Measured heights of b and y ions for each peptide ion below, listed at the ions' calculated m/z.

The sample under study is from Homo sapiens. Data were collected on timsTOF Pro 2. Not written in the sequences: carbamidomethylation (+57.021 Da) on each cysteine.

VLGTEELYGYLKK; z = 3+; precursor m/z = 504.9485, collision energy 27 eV
213.160 (868) (b2), 270.181 (164) (b3), 275.208 (491) (y2),
371.229 (360) (b4), 442.766 (377) (y7^2+), 551.355 (180) (y4),
571.808 (475) (y9^2+), 608.377 (999) (y5), 629.314 (426) (b6),
650.843 (753) (y11^2+), 707.385 (917) (y12^2+), 771.440 (737) (y6),
884.524 (426) (y7), 1013.567 (770) (y8), 1142.609 (491) (y9)

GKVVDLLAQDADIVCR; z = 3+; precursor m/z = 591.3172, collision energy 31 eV
285.192 (206) (b3), 335.150 (936) (y2), 384.261 (619) (b4),
499.287 (380) (b5), 547.302 (317) (y4), 612.372 (872) (b6),
662.329 (428) (y5), 725.456 (174) (b7), 733.366 (159) (y6),
796.493 (523) (b8), 848.393 (999) (y7), 1047.489 (349) (y9)

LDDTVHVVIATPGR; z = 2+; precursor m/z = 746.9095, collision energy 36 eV
329.193 (476) (y3), 344.145 (145) (b3), 430.241 (383) (y4),
445.193 (279) (b4), 501.278 (999) (y5), 544.261 (407) (b5),
614.362 (226) (y6), 681.320 (581) (b6), 713.430 (645) (y7),
780.389 (482) (b7), 812.499 (366) (y8), 879.457 (58) (b8),
949.558 (290) (y9), 992.541 (261) (b9), 1048.626 (331) (y10),
1063.578 (128) (b10), 1264.701 (215) (y12)

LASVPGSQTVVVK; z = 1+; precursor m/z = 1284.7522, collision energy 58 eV
444.318 (454) (y4), 545.366 (999) (y5), 740.394 (182) (b8),
841.441 (654) (b9), 914.531 (854) (y9), 940.510 (854) (b10),
1039.578 (381) (b11), 1100.631 (182) (y11), 1138.647 (182) (b12),
1171.668 (182) (y12)

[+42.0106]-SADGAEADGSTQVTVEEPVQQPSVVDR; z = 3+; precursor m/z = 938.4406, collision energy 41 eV
316.114 (178) (b3), 336.687 (621) (y6^2+), 373.135 (584) (b4),
389.214 (873) (y3), 444.173 (451) (b5), 562.807 (607) (y10^2+),
573.215 (629) (b6), 575.315 (289) (y5), 627.328 (252) (y11^2+),
644.252 (437) (b7), 672.367 (999) (y6), 741.383 (385) (y13^2+),
759.279 (74) (b8), 800.426 (666) (y7), 816.301 (200) (b9),
903.333 (303) (b10), 928.485 (155) (y8), 1004.380 (437) (b11),
1027.553 (96) (y9), 1085.535 (296) (y20^2+), 1121.053 (170) (y21^2+),
1124.606 (859) (y10), 1132.439 (185) (b12), 1185.575 (163) (y22^2+),
1221.093 (437) (y23^2+), 1231.507 (96) (b13), 1249.604 (148) (y24^2+),
1253.648 (74) (y11), 1307.117 (503) (y25^2+), 1332.555 (266) (b14),
1382.691 (414) (y12), 1431.623 (207) (b15), 1481.759 (200) (y13),
1560.666 (74) (b16), 1582.807 (178) (y14), 1681.875 (192) (y15)

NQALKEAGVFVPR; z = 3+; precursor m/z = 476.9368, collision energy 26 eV
243.109 (161) (b2), 272.172 (168) (y2), 314.146 (161) (b3),
371.240 (194) (y3), 427.230 (154) (b4), 437.743 (322) (y8^2+),
501.790 (657) (y9^2+), 518.309 (999) (y4), 593.851 (282) (y11^2+),
617.377 (67) (y5), 657.880 (241) (y12^2+), 674.398 (282) (y6),
745.436 (268) (y7), 874.478 (329) (y8), 911.495 (349) (b9),
1002.573 (161) (y9), 1058.563 (369) (b10), 1186.694 (248) (y11),
1254.684 (67) (b12)

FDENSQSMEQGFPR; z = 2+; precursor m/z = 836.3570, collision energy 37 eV
263.103 (957) (b2), 272.172 (723) (y2), 392.145 (298) (b3),
419.240 (223) (y3), 476.262 (882) (y4), 506.188 (606) (b4),
593.220 (595) (b5), 604.320 (680) (y5), 721.279 (117) (b6),
733.363 (659) (y6), 808.311 (468) (b7), 864.403 (999) (y7),
951.435 (595) (y8), 1068.394 (117) (b9), 1079.494 (659) (y9),
1166.526 (106) (y10), 1253.474 (117) (b11), 1280.569 (988) (y11),
1524.638 (330) (y13)

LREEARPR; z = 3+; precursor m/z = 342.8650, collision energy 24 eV
250.159 (716) (y4^2+), 270.192 (71) (b2), 272.172 (269) (y2),
314.680 (376) (y5^2+), 378.212 (638) (b6^2+), 379.201 (581) (y6^2+),
399.235 (999) (b3), 428.273 (588) (y3), 528.278 (567) (b4),
599.315 (71) (b5), 757.395 (184) (y6)

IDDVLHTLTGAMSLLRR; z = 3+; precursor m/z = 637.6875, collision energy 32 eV
344.145 (599) (b3), 443.214 (742) (b4), 444.304 (970) (y3),
502.787 (171) (y9^2+), 556.298 (328) (b5), 559.329 (328) (y10^2+),
609.853 (585) (y11^2+), 678.382 (785) (y12^2+), 693.357 (671) (b6),
734.924 (856) (y13^2+), 784.459 (785) (y14^2+), 899.486 (999) (y16^2+),
1218.699 (157) (y11)

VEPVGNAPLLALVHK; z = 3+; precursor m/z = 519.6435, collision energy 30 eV
383.240 (537) (y3), 445.795 (451) (y8^2+), 496.324 (301) (y4),
538.335 (301) (y10^2+), 566.846 (290) (y11^2+), 567.361 (269) (y5),
680.445 (365) (y6), 793.529 (999) (y7), 890.582 (752) (y8),
961.619 (236) (y9), 1132.684 (107) (y11)